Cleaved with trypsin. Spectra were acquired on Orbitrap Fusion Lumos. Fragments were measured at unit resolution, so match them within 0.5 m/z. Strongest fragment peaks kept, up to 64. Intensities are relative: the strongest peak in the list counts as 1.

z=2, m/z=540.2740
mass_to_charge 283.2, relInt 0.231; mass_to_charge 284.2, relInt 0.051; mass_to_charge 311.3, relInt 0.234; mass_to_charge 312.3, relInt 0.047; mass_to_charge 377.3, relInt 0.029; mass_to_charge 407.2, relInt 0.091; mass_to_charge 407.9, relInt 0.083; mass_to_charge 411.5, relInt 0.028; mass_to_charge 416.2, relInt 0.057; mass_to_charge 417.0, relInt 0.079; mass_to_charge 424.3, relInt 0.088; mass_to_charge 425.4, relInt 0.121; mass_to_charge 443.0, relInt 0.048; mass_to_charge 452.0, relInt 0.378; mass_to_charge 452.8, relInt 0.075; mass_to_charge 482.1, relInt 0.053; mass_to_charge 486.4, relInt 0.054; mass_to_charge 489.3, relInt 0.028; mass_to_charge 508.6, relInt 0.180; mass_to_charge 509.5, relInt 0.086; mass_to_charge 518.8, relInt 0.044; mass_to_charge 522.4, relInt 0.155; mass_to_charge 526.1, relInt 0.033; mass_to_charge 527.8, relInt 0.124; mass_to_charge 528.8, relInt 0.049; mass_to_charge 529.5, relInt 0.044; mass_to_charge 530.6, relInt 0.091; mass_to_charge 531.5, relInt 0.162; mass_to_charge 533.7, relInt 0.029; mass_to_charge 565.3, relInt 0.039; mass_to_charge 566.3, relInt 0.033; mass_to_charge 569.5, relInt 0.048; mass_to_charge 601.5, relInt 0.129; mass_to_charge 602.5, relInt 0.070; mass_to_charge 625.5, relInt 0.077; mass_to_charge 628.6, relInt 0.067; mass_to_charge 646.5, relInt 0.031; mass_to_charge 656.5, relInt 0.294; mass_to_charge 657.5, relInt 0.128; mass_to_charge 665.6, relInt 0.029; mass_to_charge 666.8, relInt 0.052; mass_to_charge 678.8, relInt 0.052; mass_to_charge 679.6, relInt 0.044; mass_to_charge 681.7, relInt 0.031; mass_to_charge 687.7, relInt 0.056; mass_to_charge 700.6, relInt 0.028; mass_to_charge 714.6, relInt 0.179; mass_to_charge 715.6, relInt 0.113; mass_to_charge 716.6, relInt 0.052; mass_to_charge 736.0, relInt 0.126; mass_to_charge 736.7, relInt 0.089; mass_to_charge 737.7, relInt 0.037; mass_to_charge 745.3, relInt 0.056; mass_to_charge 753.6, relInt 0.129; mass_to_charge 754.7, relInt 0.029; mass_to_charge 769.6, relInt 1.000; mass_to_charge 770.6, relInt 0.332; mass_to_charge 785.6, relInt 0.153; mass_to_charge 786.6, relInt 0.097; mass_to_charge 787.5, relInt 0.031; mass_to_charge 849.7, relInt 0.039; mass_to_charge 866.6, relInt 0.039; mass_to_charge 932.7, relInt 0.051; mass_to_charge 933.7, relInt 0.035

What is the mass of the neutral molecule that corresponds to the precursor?
1078.533 Da, i.e. (m/z − 1.00728) × 2.

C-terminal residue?
That is lysine (K).

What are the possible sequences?
FYLSSFSTK
Estimated confidence: very strong, 99%
Alternatives: none close

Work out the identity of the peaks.
a2 283.2
b2 311.3
b3 424.3
precursor-H2O^2+ 531.5
y5 569.5
y6 656.5
y6 isotope 657.5
y7 769.6
y7 isotope 770.6
y8 932.7

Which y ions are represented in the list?
y5, y6, y7 and y8.

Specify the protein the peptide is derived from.
Lipoxygenase (LOX5, D8TFY6), residues 685 to 693; it is shared, with other genes numbering 1.